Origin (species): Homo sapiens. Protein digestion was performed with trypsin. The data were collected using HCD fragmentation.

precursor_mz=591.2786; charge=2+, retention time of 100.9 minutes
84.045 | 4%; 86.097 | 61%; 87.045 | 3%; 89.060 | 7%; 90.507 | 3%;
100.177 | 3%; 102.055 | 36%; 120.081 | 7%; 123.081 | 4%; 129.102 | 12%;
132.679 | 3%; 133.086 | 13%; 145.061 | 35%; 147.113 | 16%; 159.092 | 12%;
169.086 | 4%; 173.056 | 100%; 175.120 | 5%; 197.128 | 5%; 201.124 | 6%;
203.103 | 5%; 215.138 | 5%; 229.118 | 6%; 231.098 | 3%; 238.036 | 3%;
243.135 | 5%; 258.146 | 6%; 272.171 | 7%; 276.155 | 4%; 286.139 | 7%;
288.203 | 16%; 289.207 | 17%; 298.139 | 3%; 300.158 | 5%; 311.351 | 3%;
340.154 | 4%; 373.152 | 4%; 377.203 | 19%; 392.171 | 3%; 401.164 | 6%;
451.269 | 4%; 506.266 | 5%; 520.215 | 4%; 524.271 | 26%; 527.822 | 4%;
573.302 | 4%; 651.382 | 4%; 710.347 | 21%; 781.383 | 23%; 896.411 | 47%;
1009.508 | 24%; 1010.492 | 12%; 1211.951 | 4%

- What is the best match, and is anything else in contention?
  [Carbamyl]-EIDAWFTEK - confident

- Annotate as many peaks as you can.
  84.05  immonium E-18
86.10  immonium L/I
102.06  immonium E
120.08  immonium F
129.10  y1-18
145.06  a1
147.11  y1
159.09  immonium W
173.06  b1
201.12  int. ID-28
203.10  int. TE-28
229.12  int. ID
231.10  int. TE
258.15  a2
276.16  y2
286.14  b2
300.16  int. IDA
373.15  int. DAW
377.20  y3
401.16  b3
506.27  y4-18
520.22  int. DAWF
524.27  y4
710.35  y5
781.38  y6
896.41  y7
1009.51  y8